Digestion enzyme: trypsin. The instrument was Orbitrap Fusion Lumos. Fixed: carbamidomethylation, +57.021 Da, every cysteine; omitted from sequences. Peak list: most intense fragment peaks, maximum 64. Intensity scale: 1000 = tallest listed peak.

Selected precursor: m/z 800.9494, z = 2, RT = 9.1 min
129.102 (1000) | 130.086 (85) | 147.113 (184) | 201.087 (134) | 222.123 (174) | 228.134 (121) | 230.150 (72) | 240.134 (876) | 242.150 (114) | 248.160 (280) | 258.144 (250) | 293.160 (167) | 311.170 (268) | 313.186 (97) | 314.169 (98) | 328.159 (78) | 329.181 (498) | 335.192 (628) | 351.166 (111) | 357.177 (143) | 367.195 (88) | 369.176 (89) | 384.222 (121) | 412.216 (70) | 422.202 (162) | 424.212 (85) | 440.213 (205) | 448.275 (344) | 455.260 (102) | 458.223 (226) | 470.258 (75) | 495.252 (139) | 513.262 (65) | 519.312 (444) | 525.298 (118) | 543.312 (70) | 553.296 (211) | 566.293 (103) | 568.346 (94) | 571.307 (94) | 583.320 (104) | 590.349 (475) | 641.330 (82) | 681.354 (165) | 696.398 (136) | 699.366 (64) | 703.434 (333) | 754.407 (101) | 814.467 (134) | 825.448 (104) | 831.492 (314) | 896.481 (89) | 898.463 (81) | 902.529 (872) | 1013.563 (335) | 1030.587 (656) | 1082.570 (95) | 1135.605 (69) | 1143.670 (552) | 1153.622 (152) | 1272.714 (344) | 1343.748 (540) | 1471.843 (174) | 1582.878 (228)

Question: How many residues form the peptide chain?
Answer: Number of residues: 15.

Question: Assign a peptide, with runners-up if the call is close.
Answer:
  EKAELQAQLAALSTK	99%

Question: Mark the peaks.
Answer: 129.102 y1-H2O+; 130.086 y1-NH3+; 147.113 y1+; 201.087 internal-AE; 230.150 a2+; 240.134 b2-H2O+; 242.150 internal-LQ; 248.160 y2+; 258.144 b2+; 311.170 b3-H2O+; 313.186 internal-LQA; 314.169 internal-AEL; 328.159 internal-QAQ; 329.181 b3+; 335.192 y3+; 384.222 internal-AQLA; 440.213 b4-H2O+; 448.275 y4+; 458.223 b4+; 519.312 y5+; 543.312 a5+; 553.296 b5-H2O+; 571.307 b5+; 590.349 y6+; 681.354 b6-H2O+; 699.366 b6+; 703.434 y7+; 814.467 y8-NH3+; 831.492 y8+; 898.463 b8+; 902.529 y9+; 1013.563 y10-NH3+; 1030.587 y10+; 1135.605 b11-H2O+; 1143.670 y11+; 1153.622 b11+; 1272.714 y12+; 1343.748 y13+; 1471.843 y14+

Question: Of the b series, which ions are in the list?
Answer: b2, b3, b4, b5, b6, b8 and b11.